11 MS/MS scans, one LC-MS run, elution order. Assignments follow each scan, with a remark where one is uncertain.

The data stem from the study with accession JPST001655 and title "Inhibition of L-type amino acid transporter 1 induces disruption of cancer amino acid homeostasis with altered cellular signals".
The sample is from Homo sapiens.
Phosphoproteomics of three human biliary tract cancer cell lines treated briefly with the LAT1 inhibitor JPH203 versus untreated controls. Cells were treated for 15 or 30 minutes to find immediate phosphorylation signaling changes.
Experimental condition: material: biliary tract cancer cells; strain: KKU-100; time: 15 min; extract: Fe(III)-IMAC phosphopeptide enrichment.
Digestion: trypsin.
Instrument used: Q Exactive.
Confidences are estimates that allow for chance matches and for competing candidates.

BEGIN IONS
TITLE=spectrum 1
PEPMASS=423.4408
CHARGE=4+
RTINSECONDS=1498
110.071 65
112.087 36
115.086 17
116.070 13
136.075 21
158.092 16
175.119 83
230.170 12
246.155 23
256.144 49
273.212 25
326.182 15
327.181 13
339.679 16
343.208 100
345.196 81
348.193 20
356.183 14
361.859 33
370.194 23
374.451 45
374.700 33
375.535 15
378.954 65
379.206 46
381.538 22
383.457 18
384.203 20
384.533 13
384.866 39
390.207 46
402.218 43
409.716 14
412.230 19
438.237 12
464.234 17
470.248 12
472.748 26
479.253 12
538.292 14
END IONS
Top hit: [TMT6plex]-DGHRYS[Phospho]RS[Phospho]PAR (prob. 0.65) / [TMT6plex]-DGHRY[Phospho]SRS[Phospho]PAR (prob. 0.35)
The site of the modification is ambiguous.
Assignments under the best match: 110.071 imm. H; 112.087 imm. R-NH3; 136.075 imm. Y; 158.092 y1-NH3; 175.119 y1; 230.170 tag ion; 246.155 y2; 326.182 y3-NH3; 339.679 b4-NH3 2+; 343.208 y3; 345.196 b1; 348.193 b4 2+; 384.203 b2-H2O; 402.218 b2; 412.230 y4-H3PO4; 464.234 b6-H3PO4 2+

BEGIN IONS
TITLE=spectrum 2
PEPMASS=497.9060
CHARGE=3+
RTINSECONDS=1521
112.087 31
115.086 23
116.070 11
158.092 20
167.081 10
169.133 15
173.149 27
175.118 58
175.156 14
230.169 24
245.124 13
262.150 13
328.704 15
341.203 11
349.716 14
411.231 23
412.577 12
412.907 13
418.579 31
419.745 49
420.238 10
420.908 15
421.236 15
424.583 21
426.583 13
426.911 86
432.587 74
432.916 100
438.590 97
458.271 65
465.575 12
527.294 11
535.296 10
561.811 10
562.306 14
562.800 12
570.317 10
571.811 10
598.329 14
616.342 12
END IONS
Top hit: [TMT6plex]-S[Phospho]RSRAS[Phospho]PVSR (prob. 0.80) / [TMT6plex]-SRS[Phospho]RAS[Phospho]PVSR (prob. 0.15)
The site of the modification is ambiguous.
Assignments under the best match: 112.087 imm. R-NH3; 158.092 y1-NH3; 175.118 y1; 230.169 tag ion; 245.124 y2-NH3; 262.150 y2; 349.716 b4-H3PO4 2+; 421.236 y8-H3PO4 2+; 458.271 y4; 527.294 y5-H3PO4; 598.329 y6-H3PO4

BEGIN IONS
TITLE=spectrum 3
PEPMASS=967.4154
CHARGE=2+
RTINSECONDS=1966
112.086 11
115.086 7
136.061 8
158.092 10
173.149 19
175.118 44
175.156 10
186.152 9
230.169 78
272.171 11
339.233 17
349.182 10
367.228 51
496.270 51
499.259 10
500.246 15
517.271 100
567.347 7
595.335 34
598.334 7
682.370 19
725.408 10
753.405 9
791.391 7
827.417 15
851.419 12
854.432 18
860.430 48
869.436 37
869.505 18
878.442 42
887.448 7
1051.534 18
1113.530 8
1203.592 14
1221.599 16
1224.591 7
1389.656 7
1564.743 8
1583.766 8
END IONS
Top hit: [TMT6plex]-HEVSAS[Phospho]TQST[Phospho]PASSR (prob. 0.45) / [TMT6plex]-HEVSAST[Phospho]QST[Phospho]PASSR (prob. 0.35) / [TMT6plex]-HEVSASTQS[Phospho]T[Phospho]PASSR (prob. 0.10)
The site of the modification is ambiguous.
Assignments under the best match: 112.086 imm. R-NH3; 158.092 y1-NH3; 175.118 y1; 230.169 tag ion; 339.233 a1; 349.182 y3; 367.228 b1; 496.270 b2; 499.259 y5-H2O; 500.246 y5-NH3; 517.271 y5; 567.347 a3; 595.335 b3; 682.370 b4; 725.408 a5; 753.405 b5; 1051.534 b8-H3PO4

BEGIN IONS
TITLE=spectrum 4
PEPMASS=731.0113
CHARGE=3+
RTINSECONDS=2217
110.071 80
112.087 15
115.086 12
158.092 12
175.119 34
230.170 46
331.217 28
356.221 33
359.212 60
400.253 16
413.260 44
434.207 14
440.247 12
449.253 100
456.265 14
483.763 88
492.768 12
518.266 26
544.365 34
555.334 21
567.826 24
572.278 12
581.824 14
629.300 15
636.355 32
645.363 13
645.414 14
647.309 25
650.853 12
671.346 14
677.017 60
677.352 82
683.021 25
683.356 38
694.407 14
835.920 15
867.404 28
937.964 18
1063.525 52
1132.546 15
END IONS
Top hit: [TMT6plex]-EPVRADS[Phospho]PVHM[Oxidation]EQQSR (prob. 0.99)
Assignments: 110.071 imm. H; 112.087 imm. R-NH3; 158.092 y1-NH3; 175.119 y1; 230.170 tag ion; 331.217 a1; 356.221 b4 2+; 359.212 b1; 440.247 b6-H2O 2+; 449.253 b6 2+; 456.265 b2; 483.763 b7-H3PO4 2+; 518.266 y4; 555.334 b3; 572.278 b8-H2O 2+; 581.824 b9-H3PO4 2+; 629.300 y5-H2O; 647.309 y5; 694.407 b4-NH3; 867.404 y7-CH4SO; 1063.525 y9-CH4SO

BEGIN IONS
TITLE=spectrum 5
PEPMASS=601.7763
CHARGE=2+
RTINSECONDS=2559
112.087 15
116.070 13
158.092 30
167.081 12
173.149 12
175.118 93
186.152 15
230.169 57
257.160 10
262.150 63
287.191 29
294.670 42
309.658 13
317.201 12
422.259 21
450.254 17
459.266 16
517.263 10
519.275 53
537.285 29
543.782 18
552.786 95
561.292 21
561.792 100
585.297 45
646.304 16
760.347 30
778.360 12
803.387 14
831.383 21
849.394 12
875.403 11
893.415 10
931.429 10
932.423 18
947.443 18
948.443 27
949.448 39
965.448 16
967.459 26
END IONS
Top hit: [TMT6plex]-SMS[Phospho]ENAVR (prob. 0.95)
Assignments: 112.087 imm. R-NH3; 158.092 y1-NH3; 175.118 y1; 230.169 tag ion; 257.160 y2-NH3; 317.201 b1; 459.266 y4; 517.263 b3-H3PO4; 552.786 parent-H3PO4 2+; 646.304 b4-H3PO4; 760.347 b5-H3PO4; 831.383 b6-H3PO4

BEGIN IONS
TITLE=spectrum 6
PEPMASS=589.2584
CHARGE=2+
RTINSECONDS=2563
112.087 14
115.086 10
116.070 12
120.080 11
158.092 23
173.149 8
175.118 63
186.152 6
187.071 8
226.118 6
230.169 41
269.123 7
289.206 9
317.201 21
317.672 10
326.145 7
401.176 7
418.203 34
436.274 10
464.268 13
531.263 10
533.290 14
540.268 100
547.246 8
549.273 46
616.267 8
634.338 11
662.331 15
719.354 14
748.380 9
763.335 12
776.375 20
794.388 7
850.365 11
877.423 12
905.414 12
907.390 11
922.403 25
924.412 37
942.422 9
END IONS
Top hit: [TMT6plex]-SFS[Phospho]EGGER (prob. 0.99)
Assignments: 112.087 imm. R-NH3; 120.080 imm. F; 158.092 y1-NH3; 175.118 y1; 187.071 int(EG); 230.169 tag ion; 289.206 a1; 317.201 b1; 401.176 y4-NH3; 418.203 y4; 436.274 a2; 464.268 b2; 533.290 b3-H3PO4; 540.268 parent-H3PO4 2+; 547.246 y5; 616.267 y6-H3PO4; 662.331 b4-H3PO4; 719.354 b5-H3PO4; 763.335 y7-H3PO4; 776.375 b6-H3PO4; 905.414 b7-H3PO4

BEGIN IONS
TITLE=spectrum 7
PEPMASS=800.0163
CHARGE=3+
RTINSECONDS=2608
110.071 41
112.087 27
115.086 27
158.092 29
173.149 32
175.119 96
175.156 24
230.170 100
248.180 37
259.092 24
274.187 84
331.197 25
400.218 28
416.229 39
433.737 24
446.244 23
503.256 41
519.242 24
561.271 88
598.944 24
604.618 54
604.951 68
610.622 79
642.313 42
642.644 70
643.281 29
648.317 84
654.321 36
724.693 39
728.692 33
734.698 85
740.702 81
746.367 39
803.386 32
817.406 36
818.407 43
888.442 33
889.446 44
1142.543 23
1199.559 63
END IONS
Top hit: [TMT6plex]-TGS[Phospho]RPSS[Phospho]HGGGGPAAAEEEVR (prob. 0.20) / [TMT6plex]-TGSRPS[Phospho]S[Phospho]HGGGGPAAAEEEVR (prob. 0.20) / [TMT6plex]-T[Phospho]GSRPSS[Phospho]HGGGGPAAAEEEVR (prob. 0.15) / [TMT6plex]-TGS[Phospho]RPS[Phospho]SHGGGGPAAAEEEVR (prob. 0.15)
The site of the modification is ambiguous.
Assignments under the best match: 110.071 imm. H; 112.087 imm. R-NH3; 158.092 y1-NH3; 175.119 y1; 230.170 tag ion; 274.187 y2; 803.386 y7; 1142.543 y12; 1199.559 y13

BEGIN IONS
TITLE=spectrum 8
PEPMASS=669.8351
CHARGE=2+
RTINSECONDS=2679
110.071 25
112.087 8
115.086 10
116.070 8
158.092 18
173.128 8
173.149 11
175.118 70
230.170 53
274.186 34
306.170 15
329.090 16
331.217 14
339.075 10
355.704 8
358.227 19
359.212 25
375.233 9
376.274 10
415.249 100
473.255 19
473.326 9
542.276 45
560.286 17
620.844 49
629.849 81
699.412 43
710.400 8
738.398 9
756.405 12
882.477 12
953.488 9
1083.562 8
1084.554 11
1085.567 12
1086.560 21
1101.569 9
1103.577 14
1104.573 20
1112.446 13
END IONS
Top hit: [TMT6plex]-ENS[Phospho]PVQSIR (prob. 0.95)
Assignments: 112.087 imm. R-NH3; 158.092 y1-NH3; 175.118 y1; 230.170 tag ion; 331.217 a1; 359.212 b1; 375.233 y3; 473.255 b2; 542.276 b3-H3PO4; 620.844 parent-H3PO4 2+; 699.412 y6; 738.398 b5-H3PO4; 882.477 y8-H3PO4; 953.488 b7-H3PO4

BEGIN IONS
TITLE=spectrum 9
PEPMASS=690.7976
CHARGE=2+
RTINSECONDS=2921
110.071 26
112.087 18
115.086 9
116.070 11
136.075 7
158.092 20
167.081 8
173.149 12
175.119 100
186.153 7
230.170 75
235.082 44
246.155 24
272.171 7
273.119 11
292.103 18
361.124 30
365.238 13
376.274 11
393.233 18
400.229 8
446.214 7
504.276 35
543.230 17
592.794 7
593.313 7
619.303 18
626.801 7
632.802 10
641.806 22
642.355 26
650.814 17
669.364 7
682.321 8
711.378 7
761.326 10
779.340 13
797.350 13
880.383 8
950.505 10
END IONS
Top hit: [TMT6plex]-YSS[Phospho]DDTLDR (prob. 0.60) / [TMT6plex]-YS[Phospho]SDDTLDR (prob. 0.40)
The site of the modification is ambiguous.
Assignments under the best match: 112.087 imm. R-NH3; 136.075 imm. Y; 158.092 y1-NH3; 175.119 y1; 230.170 tag ion; 273.119 y2-NH3; 365.238 a1; 393.233 b1; 504.276 y4; 619.303 y5; 641.806 parent-H3PO4 2+; 779.340 b5-H3PO4; 880.383 b6-H3PO4

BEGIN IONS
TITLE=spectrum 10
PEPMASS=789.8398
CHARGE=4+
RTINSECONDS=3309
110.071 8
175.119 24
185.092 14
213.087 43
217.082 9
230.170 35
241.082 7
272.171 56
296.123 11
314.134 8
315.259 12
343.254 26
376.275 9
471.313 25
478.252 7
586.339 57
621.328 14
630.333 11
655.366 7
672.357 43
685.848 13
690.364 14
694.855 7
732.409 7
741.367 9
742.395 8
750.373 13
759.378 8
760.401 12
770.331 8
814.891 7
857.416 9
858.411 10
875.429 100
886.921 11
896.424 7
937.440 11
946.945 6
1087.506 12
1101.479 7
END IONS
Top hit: [TMT6plex]-LQDSSDPDTGS[Phospho]EEEGSSRLSPPHS[Phospho]PR (prob. 0.55) / [TMT6plex]-LQDSSDPDT[Phospho]GSEEEGSSRLSPPHS[Phospho]PR (prob. 0.35)
The site of the modification is ambiguous.
Assignments under the best match: 110.071 imm. H; 175.119 y1; 185.092 int(SP); 213.087 int(DP); 217.082 int(DT); 230.170 tag ion; 272.171 y2; 296.123 int(PDT-H2O); 314.134 int(PDT); 315.259 a1; 343.254 b1; 471.313 b2; 478.252 y4-H3PO4; 586.339 b3; 630.333 y12-H3PO4 2+; 655.366 b4-H2O; 672.357 y6-H3PO4; 694.855 y13-H3PO4 2+; 732.409 a5; 742.395 b5-H2O; 760.401 b5; 770.331 y6; 857.416 b6-H2O; 875.429 b6; 1087.506 b8

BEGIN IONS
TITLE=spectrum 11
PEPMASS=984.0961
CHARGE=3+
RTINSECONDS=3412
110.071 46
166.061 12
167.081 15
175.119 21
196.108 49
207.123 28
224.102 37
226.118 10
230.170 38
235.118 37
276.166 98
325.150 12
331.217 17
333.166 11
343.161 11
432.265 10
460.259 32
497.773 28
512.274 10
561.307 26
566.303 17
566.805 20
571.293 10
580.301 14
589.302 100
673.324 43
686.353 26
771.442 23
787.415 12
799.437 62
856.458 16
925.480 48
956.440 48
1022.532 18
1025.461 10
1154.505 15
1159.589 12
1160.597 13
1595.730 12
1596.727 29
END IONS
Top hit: [TMT6plex]-TEEPLGS[Phospho]PHPSGTVES[Phospho]PGEGPQDTR (prob. 0.98)
Assignments: 110.071 imm. H; 175.119 y1; 207.123 int(PH-CO); 226.118 int(PQ); 230.170 tag ion; 235.118 int(PH); 276.166 y2; 331.217 b1; 343.161 int(PSGT); 432.265 a2; 460.259 b2; 561.307 a3; 571.293 b3-H2O; 580.301 b9-H3PO4 2+; 589.302 b3; 673.324 y6; 686.353 b4; 771.442 a5; 799.437 b5; 856.458 b6; 925.480 b7-H3PO4; 956.440 y9; 1022.532 b8-H3PO4; 1025.461 y10-H3PO4; 1154.505 y11-H3PO4; 1159.589 b9-H3PO4; 1160.597 b9-H3PO4 M+1; 1595.730 y16-H3PO4